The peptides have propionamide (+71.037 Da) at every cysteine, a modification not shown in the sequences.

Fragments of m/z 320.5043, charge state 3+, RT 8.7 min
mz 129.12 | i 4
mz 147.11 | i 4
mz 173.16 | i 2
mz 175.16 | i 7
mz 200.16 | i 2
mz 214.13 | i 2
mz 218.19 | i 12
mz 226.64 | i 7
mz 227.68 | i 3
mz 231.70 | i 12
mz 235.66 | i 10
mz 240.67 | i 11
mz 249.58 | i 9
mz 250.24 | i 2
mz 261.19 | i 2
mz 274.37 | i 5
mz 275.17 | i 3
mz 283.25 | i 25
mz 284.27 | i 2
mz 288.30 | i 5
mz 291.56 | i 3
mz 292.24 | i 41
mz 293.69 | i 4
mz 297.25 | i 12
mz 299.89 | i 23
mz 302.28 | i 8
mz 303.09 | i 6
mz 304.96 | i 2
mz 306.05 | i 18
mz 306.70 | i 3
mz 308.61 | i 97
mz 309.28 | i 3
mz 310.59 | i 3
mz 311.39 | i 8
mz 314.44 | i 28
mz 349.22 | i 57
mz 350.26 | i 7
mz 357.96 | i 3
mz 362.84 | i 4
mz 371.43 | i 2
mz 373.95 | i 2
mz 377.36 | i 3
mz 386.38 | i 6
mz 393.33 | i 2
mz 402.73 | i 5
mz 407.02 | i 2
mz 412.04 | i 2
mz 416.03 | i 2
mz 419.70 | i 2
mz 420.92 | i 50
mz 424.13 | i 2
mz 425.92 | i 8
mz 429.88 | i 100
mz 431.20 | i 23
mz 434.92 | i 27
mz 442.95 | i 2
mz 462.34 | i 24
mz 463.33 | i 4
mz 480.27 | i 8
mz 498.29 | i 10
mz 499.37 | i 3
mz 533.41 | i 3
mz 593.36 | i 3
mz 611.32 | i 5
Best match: TSHTAIMAK (99%)
Modifications: none | Formula: C40H70N12O13S | Monoisotopic mass: 958.4906 Da | Matched intensity: 47% | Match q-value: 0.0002 | Observed mass: 958.491 Da | Order not fixed by the main ion series: H3-T4
Identified fragments: 147.11 y1; 218.19 y2; 231.70 y4^2+; 240.67 b5-H2O^2+; 249.58 b5^2+; 297.25 b6-H2O^2+; 306.05 b6^2+; 349.22 y3; 350.26 y3 M+1; 386.38 y7^2+; 420.92 y8-H2O^2+; 429.88 y8^2+; 462.34 y4; 463.33 y4 M+1; 480.27 b5-H2O; 498.29 b5; 499.37 b5 M+1; 533.41 y5; 611.32 b6

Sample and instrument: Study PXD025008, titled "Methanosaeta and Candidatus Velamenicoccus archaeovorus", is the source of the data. Conditions of this sample: run type: fraction series; organism: Methanosaeta and Candidatus Velamenicoccus archaeovorus (enrichment culture); material: cells; medium: methanogenic medium with limonene as carbon source; extract: 10 000 S pellet (10kS cells); fraction: gel slice 04. Digestion was done with trypsin. Measured on LTQ Orbitrap Velos (CID). Fragment m/z values are accurate only to about 0.5.